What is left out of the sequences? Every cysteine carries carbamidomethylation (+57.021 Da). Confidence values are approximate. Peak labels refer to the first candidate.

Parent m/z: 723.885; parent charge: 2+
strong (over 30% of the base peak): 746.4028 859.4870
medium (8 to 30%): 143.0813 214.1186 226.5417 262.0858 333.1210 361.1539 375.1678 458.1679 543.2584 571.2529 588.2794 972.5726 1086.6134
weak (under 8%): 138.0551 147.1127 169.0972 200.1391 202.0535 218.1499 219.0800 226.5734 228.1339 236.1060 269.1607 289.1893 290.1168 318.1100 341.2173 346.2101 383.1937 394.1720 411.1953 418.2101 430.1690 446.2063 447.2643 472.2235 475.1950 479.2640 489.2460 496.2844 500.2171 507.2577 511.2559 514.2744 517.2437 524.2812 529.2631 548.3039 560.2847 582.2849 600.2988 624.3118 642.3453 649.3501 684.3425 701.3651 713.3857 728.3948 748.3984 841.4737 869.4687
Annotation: y1 +K 147.1127, y2 +A 218.1499, y3 +A 289.1893, y4 +G 346.2101, y6 +TT 548.3039, y7 +T 649.3501, y8 +P 746.4028, y9 +I 859.4870, y10 +I 972.5726, y11 +N 1086.6134, b2 +AA 143.0813, b3 +A 214.1186, b4 +M(+15.99) 361.1539, b5 +N 475.1950, b6 +I 588.2794, b7 +I 701.3651, y2-H2O 200.1391, y8-H2O 728.3948, y9-H2O 841.4737, b5-CH4SO 411.1953, b5-NH3 458.1679, b6-CH4SO 524.2812, b6-NH3 571.2529, b7-NH3 684.3425, a6 560.2847, int. AM(+15.99) 219.0800, int. NI 228.1339, int. M(+15.99)N 262.0858, int. AAM(+15.99) 290.1168, int. AM(+15.99)N 333.1210, int. NII 341.2173, int. M(+15.99)NI 375.1678, int. AM(+15.99)NI 446.2063, int. PTTTGA 529.2631
Possible peptides:
#1 AAAM(+15.99)NIIPTTTGAAK | 0.99
Elemental formula: C61H107N17O21S; Calculated monoisotopic mass: 1445.7548 Da; Explained intensity: 76%; Cleavages seen: 12 of 14; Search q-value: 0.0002; Source protein: Glyceraldehyde-3-phosphate dehydrogenase (SAMN02745226_01588, A0A1M7T5U4); Protein positions: 198-212; Neutral mass: 1445.755 Da; Order not shown by the fragments: none

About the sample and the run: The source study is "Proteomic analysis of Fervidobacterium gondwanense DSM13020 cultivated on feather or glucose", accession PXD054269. Source species: Fervidobacterium gondwanense DSM 13020. The study asks which enzymes thermophilic Fervidobacterium strains use to degrade feather keratin, comparing cells grown on chicken feather or glucose as sole carbon source. This dataset covers the non-keratinolytic strain F. gondwanense DSM 13020, used as a negative control, with both cellular proteome and exoproteome analysed by label-free shotgun proteomics. Sample conditions: strain: DSM 13020; genome: CP126501. Protease: trypsin. Data were collected on Orbitrap Exploris 480.